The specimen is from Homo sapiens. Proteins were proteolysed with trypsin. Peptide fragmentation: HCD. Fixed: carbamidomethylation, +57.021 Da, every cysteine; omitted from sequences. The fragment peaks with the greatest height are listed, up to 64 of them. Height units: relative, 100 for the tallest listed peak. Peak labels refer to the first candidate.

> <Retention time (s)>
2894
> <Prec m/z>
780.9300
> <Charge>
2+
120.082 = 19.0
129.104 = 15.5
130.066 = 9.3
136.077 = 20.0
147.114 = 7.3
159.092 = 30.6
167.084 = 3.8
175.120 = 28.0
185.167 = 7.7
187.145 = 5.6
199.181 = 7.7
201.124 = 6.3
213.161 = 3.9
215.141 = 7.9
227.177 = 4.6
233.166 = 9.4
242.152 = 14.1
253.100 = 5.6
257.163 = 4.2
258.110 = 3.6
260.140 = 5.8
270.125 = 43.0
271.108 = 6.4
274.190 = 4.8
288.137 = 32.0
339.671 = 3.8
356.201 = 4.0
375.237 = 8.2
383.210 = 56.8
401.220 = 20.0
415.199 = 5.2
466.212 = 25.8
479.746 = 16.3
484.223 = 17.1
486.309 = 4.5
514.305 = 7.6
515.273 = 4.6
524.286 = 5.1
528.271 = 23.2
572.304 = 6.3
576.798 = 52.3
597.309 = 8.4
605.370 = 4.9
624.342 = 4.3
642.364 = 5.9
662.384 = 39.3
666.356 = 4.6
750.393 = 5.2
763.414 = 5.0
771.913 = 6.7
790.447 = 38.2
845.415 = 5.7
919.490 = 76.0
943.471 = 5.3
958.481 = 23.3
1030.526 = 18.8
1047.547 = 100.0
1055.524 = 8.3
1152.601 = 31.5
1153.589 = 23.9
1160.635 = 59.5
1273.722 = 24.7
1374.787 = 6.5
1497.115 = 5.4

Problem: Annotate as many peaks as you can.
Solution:
- y1, 175.120
- y2, 274.190
- y3, 375.237
- y7, 790.447
- y8, 919.490
- y9, 1047.547
- y10, 1160.635
- y11, 1273.722
- b2, 288.137
- b3, 401.220
- b4, 514.305
- b5, 642.364
- y2-NH3, 257.163
- y4-NH3, 486.309
- y9-NH3, 1030.526
- y9-H2O(2+), 515.273
- y10-NH3(2+), 572.304
- b2-H2O, 270.125
- b3-H2O, 383.210
- a2, 260.140
- internal TL-CO, 187.145
- internal LL-CO, 199.181
- internal TV, 201.124
- internal TL, 215.141
- internal LL, 227.177
- internal LQ, 242.152
- internal QE, 258.110
- Imm-W, 159.092

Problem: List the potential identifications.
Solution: {"WTLLQEQ(+0.98)GTKTVR": "99%"}

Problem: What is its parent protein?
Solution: Keratin, type II cytoskeletal 5 (KRT5, P13647), residues 200 to 212 (shared; other genes: 3).

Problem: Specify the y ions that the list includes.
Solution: y1, y2, y3, y7, y8, y9, y10 and y11.

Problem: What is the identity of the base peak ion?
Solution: m/z 1047.547: y9, the last 9 residues (QEQGTKTVR), charge 1+.

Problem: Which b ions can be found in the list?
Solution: b2, b3, b4 and b5.